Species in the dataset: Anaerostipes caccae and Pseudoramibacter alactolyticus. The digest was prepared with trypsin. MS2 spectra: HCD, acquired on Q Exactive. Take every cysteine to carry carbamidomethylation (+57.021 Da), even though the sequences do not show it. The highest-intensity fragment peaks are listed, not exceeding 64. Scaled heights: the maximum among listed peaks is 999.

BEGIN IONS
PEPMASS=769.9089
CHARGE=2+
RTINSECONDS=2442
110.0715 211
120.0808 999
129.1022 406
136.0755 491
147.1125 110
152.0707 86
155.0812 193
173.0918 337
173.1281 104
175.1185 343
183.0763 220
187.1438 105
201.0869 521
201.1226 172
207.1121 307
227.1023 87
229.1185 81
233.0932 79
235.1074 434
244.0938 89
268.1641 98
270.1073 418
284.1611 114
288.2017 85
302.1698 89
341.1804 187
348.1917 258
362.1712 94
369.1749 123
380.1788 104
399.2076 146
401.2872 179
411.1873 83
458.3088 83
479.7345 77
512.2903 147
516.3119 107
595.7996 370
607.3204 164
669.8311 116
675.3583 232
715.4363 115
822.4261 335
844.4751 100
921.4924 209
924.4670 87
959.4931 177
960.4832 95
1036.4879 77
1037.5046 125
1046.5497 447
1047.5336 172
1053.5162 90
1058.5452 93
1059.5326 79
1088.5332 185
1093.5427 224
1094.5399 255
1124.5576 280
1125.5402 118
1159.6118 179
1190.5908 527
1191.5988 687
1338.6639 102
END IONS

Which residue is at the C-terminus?
Arginine, R.

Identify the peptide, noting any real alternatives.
{"SLTIAETSDYGILR": "99%"}

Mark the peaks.
136.0755	imm Y
175.1185	y1
1124.5576	y10
401.2872	y3
201.1226	b2
284.1611	b3-H2O
173.1281	a2
1338.6639	y12
1053.5162	y9
302.1698	b3
924.4670	y8
288.2017	y2
458.3088	y4
1036.4879	y9-NH3

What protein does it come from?
ACT domain protein (HMP0721_2374, E6MK38, Pseudoramibacter alactolyticus), residues 32 to 45.

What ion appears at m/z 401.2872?
m/z 401.2872, ion y3, the last 3 residues (ILR), charge 1+.

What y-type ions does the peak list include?
y1, y2, y3, y4, y8, y9, y10 and y12.